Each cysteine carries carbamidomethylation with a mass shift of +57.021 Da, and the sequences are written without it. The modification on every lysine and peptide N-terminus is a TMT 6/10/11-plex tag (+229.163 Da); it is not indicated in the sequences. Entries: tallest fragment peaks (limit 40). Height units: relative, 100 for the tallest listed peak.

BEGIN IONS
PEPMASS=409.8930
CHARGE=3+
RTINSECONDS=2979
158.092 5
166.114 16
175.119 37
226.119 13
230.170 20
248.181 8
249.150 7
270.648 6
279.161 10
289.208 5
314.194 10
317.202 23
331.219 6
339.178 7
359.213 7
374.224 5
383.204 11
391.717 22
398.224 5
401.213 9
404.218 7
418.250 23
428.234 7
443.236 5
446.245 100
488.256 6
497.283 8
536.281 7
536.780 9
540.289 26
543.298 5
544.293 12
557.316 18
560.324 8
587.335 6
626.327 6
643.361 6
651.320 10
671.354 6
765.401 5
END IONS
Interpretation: SEPQPERR, probability 0.99
Mods: only the fixed ones
Error: +0.1 ppm
Bonds covered: 6 of 7
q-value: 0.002
Organism: Homo sapiens
Neutral mass: 1226.657 Da
Order not shown by the fragments: P5-E6
Peaks accounted for: 158.092 is y1-NH3, 166.114 is y2²⁺, 175.119 is y1, 226.119 is internal PQ, 230.170 is intact tag, 270.648 is y4-NH3²⁺, 279.161 is y4²⁺, 289.208 is a1, 314.194 is y2-NH3, 317.202 is b1, 331.219 is y2, 383.204 is y6-NH3²⁺, 391.717 is y6²⁺, 404.218 is p-NH3³⁺, 418.250 is a2, 428.234 is b2-H2O, 443.236 is y3-NH3, 446.245 is b2, 540.289 is y4-NH3, 543.298 is b3, 557.316 is y4, 643.361 is a4, 671.354 is b4, 765.401 is y6-NH3

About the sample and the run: This one is from Homo sapiens. Conditions of this sample: material: lung tissue; clinical group: never-smoker lung adenocarcinoma without EGFR or ALK alteration; extract: tryptic peptides, high-pH reversed-phase fraction, global proteome; fraction: 5. The protease used was trypsin. How were the spectra acquired? On Q Exactive, using HCD.